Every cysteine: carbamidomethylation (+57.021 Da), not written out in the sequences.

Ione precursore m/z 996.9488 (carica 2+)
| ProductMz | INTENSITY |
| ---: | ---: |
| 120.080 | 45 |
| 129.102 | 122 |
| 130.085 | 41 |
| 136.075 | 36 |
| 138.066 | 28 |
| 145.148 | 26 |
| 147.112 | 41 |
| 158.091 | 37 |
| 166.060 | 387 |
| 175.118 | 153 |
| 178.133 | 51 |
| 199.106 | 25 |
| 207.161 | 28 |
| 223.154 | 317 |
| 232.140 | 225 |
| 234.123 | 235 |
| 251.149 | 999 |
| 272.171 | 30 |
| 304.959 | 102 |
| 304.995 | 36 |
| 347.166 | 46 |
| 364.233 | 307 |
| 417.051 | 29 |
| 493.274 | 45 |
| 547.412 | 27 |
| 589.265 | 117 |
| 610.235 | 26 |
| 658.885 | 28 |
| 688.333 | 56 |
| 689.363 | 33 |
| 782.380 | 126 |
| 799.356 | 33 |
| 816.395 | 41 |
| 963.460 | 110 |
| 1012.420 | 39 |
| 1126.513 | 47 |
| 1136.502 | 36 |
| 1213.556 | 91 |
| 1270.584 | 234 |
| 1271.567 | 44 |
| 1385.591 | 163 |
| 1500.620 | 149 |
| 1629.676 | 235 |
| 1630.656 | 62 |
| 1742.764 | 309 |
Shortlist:
  IHIEDDGSYFQVNQDGR (99%)
Modified residues: none; Molecular formula: C85H125N25O31; Theoretical neutral mass: 1991.8973 Da; Mass error: -7.2 ppm; Explained intensity: 71%; Protein: Cytosolic iron-sulfur assembly component 3 (Ciao3, Q7TMW6); Protein positions: 41-57; Order not shown by the fragments: I1-H2, N13-Q14
Peaks accounted for:
y1	175.12
y2	232.14
y3	347.17
y5	589.27
y6	688.33
y7	816.40
y8	963.46
y9	1126.51
y10	1213.56
y11	1270.58
y12	1385.59
y13	1500.62
y14	1629.68
y15	1742.76
b2	251.15
b3	364.23
b4	493.27
y1-NH3	158.09
y7-NH3	799.36
b9-H2O	1012.42
a2	223.15
imm(F)	120.08
imm(Y)	136.08

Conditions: Sample origin: Mus musculus. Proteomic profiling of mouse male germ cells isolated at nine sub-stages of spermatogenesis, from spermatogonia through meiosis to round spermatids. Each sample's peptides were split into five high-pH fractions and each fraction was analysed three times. Conditions of this sample: material: male germ cells; fraction: fraction 1. Enzymatic digestion was performed using trypsin. Setup: Q Exactive HF, HCD.